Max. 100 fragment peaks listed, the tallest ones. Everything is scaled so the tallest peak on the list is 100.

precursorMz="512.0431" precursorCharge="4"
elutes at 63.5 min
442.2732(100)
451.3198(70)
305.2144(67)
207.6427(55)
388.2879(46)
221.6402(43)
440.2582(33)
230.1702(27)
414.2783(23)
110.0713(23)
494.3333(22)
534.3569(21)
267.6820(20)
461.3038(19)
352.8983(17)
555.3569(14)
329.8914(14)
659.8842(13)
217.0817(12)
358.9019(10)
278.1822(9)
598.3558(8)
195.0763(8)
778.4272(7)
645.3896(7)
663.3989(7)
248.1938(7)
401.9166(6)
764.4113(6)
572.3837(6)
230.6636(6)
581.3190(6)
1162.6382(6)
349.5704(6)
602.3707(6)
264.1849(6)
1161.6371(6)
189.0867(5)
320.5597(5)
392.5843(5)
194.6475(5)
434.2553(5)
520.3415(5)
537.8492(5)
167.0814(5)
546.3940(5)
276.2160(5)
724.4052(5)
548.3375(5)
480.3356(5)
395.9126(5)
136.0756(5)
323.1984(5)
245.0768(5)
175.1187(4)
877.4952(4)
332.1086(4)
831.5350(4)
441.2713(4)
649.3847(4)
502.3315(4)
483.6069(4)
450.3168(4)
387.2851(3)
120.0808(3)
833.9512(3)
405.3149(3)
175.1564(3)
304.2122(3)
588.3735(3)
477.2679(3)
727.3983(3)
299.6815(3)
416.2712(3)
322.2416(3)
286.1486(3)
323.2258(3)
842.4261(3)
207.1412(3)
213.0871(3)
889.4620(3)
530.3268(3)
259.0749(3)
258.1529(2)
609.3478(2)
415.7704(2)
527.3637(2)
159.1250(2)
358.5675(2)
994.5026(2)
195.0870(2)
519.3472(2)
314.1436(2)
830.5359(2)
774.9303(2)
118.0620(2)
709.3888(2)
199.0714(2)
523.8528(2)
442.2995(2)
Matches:
1. [TMTpro]-HLK[TMTpro]SEDEM[Oxidation]K[TMTpro]	0.99
Mods: a TMTpro tag on the N-terminus, a TMTpro tag on K3, oxidation on M8 and a TMTpro tag on K9
Molecular formula: C70[13C]21H152N16[15N]6O27S
Calculated mass: 2044.1445 Da
Taxon: Homo sapiens
Order taken from the database: none
Fragment ions: [(442.2732, "b1"), (451.3198, "y1"), (305.2144, "cleaved tag"), (221.6402, "b1^2+"), (440.2582, "b6^3+"), (414.2783, "a1"), (110.0713, "imm. H"), (494.3333, "b3^2+"), (534.3569, "y2-CH4SO"), (267.6820, "y2-CH4SO^2+"), (555.3569, "b2"), (329.8914, "b3^3+"), (659.8842, "b6^2+"), (217.0817, "int. SE"), (358.9019, "b4^3+"), (278.1822, "b2^2+"), (598.3558, "y2"), (778.4272, "y4-CH4SO"), (663.3989, "y3-CH4SO"), (401.9166, "b5^3+"), (764.4113, "int. K[TMTpro]SED"), (602.3707, "b5^2+"), (189.0867, "int. SE-CO"), (520.3415, "int. K[TMTpro]S"), (537.8492, "b4^2+"), (546.3940, "int. LK[TMTpro]"), (724.4052, "b7^2+"), (245.0768, "int. ED"), (332.1086, "int. SED"), (649.3847, "int. K[TMTpro]SE"), (502.3315, "int. K[TMTpro]S-H2O"), (727.3983, "y3"), (299.6815, "y2^2+"), (842.4261, "y4"), (527.3637, "a2"), (994.5026, "y6-CH4SO"), (709.3888, "y3-H2O"), (199.0714, "int. SE-H2O")]

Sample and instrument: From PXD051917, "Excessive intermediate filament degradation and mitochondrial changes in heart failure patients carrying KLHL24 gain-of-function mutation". Species: Homo sapiens. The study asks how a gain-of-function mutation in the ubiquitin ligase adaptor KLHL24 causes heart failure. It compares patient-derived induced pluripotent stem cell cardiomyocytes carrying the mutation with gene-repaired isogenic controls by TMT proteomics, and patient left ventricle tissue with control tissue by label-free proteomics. Digestion protease: trypsin. Acquisition: HCD on Orbitrap Exploris 480.